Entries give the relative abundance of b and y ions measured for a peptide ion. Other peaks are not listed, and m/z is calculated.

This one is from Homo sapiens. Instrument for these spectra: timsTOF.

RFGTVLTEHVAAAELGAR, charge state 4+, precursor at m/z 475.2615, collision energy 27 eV
303.178 28 y3
304.177 32 b2
416.262 34 y4
462.246 20 b4
521.277 26 b9++
545.304 22 y5
561.314 34 b5
562.296 38 y11++
570.812 40 b10++
606.330 50 b11++
612.820 37 y12++
641.849 100 b12++
669.362 20 y13++
674.398 32 b6
677.367 23 b13++
741.889 28 b14++
758.416 16 y8
857.484 15 y9
904.489 10 b8
994.543 26 y10

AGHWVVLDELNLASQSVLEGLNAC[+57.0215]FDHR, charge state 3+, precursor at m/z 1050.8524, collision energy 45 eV
427.205 100 y3
452.204 66 b4
650.341 63 b6
674.356 77 b12++
1031.534 42 b19++
1089.489 42 y9
1251.108 77 y22++
1331.616 53 y11

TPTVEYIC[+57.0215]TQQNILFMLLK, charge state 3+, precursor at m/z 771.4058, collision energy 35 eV
260.197 82 y2
399.224 34 b4
504.321 62 y4
651.390 43 y5
691.330 51 b6
764.474 76 y6
804.414 100 b7
877.558 66 y7
964.444 55 b8
991.601 37 y8
1119.659 51 y9
1193.551 58 b10

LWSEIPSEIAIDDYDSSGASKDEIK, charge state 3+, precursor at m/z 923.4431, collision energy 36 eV
300.171 46 b2
387.203 29 b3
389.239 37 y3
516.245 47 b4
629.329 100 b5
707.820 61 y13++
719.393 63 y6
790.430 33 y7
913.936 68 y17++
934.484 33 y9
942.457 18 b8
1021.974 36 y19++
1055.541 12 b9
1070.500 100 y20++
1127.042 38 y21++
1136.543 49 y11
1191.563 26 y22++
1235.079 61 y23++